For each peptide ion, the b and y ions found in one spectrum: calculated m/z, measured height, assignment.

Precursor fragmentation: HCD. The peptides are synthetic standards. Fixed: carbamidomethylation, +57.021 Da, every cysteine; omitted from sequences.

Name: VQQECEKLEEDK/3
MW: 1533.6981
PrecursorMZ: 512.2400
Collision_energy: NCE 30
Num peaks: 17
147.113 225 y1
228.134 446 b2
262.140 445 y2
356.193 24 b3
381.206 57 y6++
391.182 97 y3
445.727 25 y7++
520.225 190 y4
525.742 247 y8++
590.264 325 y9++
633.309 240 y5
654.293 999 y10++
718.322 501 y11++
761.404 132 y6
890.447 75 y7
1050.477 149 y8
1179.520 107 y9

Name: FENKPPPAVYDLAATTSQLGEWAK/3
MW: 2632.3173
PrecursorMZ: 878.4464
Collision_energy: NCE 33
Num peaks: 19
147.113 510 y1
218.150 553 y2
277.118 841 b2
391.161 316 b3
404.229 799 y3
490.764 380 b9++
519.256 496 b4
590.293 999 y5
616.309 297 b5
629.809 492 b11++
703.377 790 y6
881.452 479 b8
918.468 593 y8
980.520 598 b9
1019.516 439 y9
1120.563 619 y10
1191.600 658 y11
1258.610 405 b11
1262.638 280 y12

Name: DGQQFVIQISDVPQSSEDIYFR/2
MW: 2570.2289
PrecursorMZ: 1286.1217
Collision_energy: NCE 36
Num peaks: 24
173.056 79 b2
175.119 187 y1
301.114 288 b3
322.187 84 y2
429.173 274 b4
485.251 195 y3
576.241 375 b5
598.335 617 y4
675.310 200 b6
713.362 145 y5
788.394 87 b7
842.404 47 y6
916.452 42 b8
929.436 53 y7
1016.468 69 y8
1029.536 19 b9
1144.527 20 y9
1241.580 999 y10
1340.648 415 y11
1455.675 81 y12
1542.707 291 y13
1655.791 140 y14
1783.850 102 y15
1896.934 85 y16

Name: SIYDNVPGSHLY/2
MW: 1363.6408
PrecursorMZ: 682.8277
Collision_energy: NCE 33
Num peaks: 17
182.081 9 y1
201.123 151 b2
295.165 14 y2
337.169 11 y6++
364.187 23 b3
432.224 91 y3
479.214 27 b4
519.256 29 y4
576.278 35 y5
592.291 8 b11++
593.257 23 b5
673.330 999 y6
692.325 59 b6
772.399 76 y7
886.442 53 y8
1001.469 104 y9
1164.532 116 y10

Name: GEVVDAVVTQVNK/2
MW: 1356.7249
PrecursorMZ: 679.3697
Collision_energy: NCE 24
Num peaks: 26
147.113 62 y1
187.071 317 b2
261.156 192 y2
286.140 860 b3
360.224 119 y3
385.208 301 b4
487.269 9 y9++
488.283 150 y4
500.235 85 b5
536.803 19 y10++
571.272 244 b6
586.338 31 y11++
589.330 411 y5
650.859 8 y12++
670.341 291 b7
688.399 672 y6
769.409 91 b8
787.467 438 y7
858.504 338 y8
870.457 38 b9
973.531 999 y9
998.515 29 b10
1072.600 483 y10
1097.584 62 b11
1171.668 59 y11
1211.627 8 b12

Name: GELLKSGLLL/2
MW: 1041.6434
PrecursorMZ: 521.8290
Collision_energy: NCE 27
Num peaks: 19
132.102 624 y1
187.071 352 b2
245.186 361 y2
300.155 363 b3
343.198 7 b7++
399.740 42 b8++
413.239 111 b4
428.797 114 y8++
456.282 26 b9++
493.318 20 y9++
502.324 31 y5
541.334 36 b5
628.366 20 b6
630.419 446 y6
685.388 74 b7
743.503 509 y7
798.472 999 b8
856.587 412 y8
911.556 616 b9

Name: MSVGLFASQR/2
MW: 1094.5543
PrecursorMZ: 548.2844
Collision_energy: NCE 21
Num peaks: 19
175.119 48 y1
219.080 250 b2
303.178 42 y2
318.148 151 b3
361.203 15 y6++
375.170 135 b4
390.210 217 y3
439.248 432 y8++
461.247 402 y4
482.764 83 y9++
488.254 213 b5
608.315 999 y5
635.322 97 b6
706.359 49 b7
721.399 188 y6
778.421 874 y7
793.391 12 b8
877.489 380 y8
964.521 234 y9

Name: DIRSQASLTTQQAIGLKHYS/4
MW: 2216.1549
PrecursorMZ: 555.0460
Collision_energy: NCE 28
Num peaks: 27
106.050 390 y1
229.118 163 b2
269.113 82 y2
300.659 85 b5++
336.177 92 b6++
379.693 176 b7++
406.172 47 y3
436.235 40 b8++
449.574 51 y12+++
472.251 39 b4
487.268 56 y13+++
537.283 225 b10++
572.809 110 y10++
600.310 226 b5
623.333 483 y11++
647.351 78 y5
663.689 111 y18+++
665.341 82 b12++
671.347 268 b6
673.857 999 y12++
700.860 66 b13++
704.373 228 y6
730.399 377 y13++
758.379 579 b7
773.915 179 y14++
871.463 117 b8
888.494 78 y8

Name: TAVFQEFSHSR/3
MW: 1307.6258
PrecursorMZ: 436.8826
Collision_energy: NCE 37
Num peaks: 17
173.092 774 b2
175.119 264 y1
200.109 74 y3++
243.625 95 y4++
262.151 330 y2
272.160 67 b3
317.159 63 y5++
381.680 21 y6++
399.210 305 y3
445.709 23 y7++
486.242 637 y4
519.244 46 y8++
547.287 12 b5
633.310 885 y5
762.353 999 y6
890.411 447 y7
1037.480 146 y8

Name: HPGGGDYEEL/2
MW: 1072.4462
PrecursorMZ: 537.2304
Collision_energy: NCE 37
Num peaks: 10
132.102 659 y1
235.119 999 b2
261.145 34 y2
292.140 19 b3
349.162 23 b4
406.183 47 b5
521.210 372 b6
684.274 443 b7
813.316 326 b8
942.359 84 b9